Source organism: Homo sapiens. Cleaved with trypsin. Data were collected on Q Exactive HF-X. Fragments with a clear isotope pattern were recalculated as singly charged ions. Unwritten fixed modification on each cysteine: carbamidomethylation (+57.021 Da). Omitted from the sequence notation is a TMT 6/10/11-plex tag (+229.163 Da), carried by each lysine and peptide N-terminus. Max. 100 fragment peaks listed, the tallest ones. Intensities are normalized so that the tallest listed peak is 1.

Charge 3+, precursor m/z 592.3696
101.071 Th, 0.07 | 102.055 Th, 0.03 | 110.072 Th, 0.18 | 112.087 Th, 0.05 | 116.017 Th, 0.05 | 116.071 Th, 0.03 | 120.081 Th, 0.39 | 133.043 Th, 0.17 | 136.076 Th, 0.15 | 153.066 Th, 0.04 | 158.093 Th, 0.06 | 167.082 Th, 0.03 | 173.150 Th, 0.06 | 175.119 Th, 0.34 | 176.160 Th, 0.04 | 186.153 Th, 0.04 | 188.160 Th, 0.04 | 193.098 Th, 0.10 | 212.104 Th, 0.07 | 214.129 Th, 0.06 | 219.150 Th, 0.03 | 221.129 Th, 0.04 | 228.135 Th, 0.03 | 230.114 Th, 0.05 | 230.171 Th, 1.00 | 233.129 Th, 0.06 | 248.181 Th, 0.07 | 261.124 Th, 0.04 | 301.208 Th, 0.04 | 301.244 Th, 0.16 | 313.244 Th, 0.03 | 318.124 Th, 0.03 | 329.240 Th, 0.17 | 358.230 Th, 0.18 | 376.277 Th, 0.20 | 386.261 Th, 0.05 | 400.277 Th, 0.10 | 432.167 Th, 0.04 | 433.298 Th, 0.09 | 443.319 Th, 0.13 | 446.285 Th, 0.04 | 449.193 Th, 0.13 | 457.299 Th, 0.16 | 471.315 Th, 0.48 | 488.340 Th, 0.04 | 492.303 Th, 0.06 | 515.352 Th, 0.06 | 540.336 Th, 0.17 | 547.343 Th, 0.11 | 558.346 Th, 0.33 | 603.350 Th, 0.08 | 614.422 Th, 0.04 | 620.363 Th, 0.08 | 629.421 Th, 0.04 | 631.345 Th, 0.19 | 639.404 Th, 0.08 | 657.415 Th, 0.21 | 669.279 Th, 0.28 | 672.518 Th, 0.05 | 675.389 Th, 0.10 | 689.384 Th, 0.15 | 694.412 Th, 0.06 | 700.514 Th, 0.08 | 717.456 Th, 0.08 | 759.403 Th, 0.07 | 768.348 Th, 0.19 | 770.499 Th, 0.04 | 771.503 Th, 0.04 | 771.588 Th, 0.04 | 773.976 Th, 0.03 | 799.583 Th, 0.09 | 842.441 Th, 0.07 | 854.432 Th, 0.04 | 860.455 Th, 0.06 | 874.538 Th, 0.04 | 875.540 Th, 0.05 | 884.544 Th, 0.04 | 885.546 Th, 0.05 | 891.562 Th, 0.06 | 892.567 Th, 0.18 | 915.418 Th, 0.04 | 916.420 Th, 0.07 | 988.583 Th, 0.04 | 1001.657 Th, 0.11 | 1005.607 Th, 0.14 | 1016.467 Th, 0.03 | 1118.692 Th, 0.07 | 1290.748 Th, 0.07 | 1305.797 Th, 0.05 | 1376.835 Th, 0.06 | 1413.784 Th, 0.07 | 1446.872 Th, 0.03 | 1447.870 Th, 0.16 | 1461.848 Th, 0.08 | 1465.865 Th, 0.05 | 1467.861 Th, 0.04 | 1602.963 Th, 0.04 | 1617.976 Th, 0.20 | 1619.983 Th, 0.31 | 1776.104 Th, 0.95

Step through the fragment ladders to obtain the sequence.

The neutral mass of the precursor (m/z 592.3696, 3+) is 1774.087 Da.

Take water plus a proton (19.018) as the start and read the y series from the C-terminus:
y1 175.119: +156.101 = R
y? 891.562: +716.443 = residues not identified by this step
y? 1005.607: +114.045 = N
y? 1118.692: +113.085 = L/I
y? 1446.872: +328.180 = residues not identified by this step
Gap between the last y ion and the whole peptide (MH+): 328.22 = V with the terminal +229.16

Reading the b ions from the N-terminus, with a proton (1.007) as the start:
b1 329.240: +328.233 = V with the terminal +229.16
b2 400.277: +71.037 = A
b3 471.315: +71.038 = A
b4 558.346: +87.031 = S
b5 657.415: +99.069 = V
b6 770.499: +113.084 = L/I
b7 884.544: +114.045 = N

Together the steps give VAASVLN<gap 716.443>R, with each open stretch written as its mass. I and L are not distinguished.

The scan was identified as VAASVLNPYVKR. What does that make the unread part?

The gap of 716.443 is PYVK[TMT6plex], calculated 716.442.
The whole peptide comes to 1774.087 Da, against 1774.087 measured.

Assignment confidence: confident
Explained peaks: 112.087 [imm(R-NH3)]; 136.076 [imm(Y)]; 158.093 [y1-NH3+]; 175.119 [y1+]; 212.104 [int AAS-H2O]; 230.114 [int AAS]; 230.171 [whole tag]; 301.244 [a1+]; 329.240 [b1+]; 400.277 [b2+]; 443.319 [a3+]; 446.285 [y5++]; 471.315 [b3+]; 515.352 [y2-NH3+]; 540.336 [b4-H2O+]; 558.346 [b4+]; 614.422 [y3-NH3+]; 629.421 [a5+]; 639.404 [b5-H2O+]; 657.415 [b5+]; 717.456 [int PYVK]; 770.499 [b6+]; 874.538 [y5-NH3+]; 884.544 [b7+]; 891.562 [y5+]; 988.583 [y6-NH3+]; 1005.607 [y6+]; 1118.692 [y7+]; 1446.872 [y11+]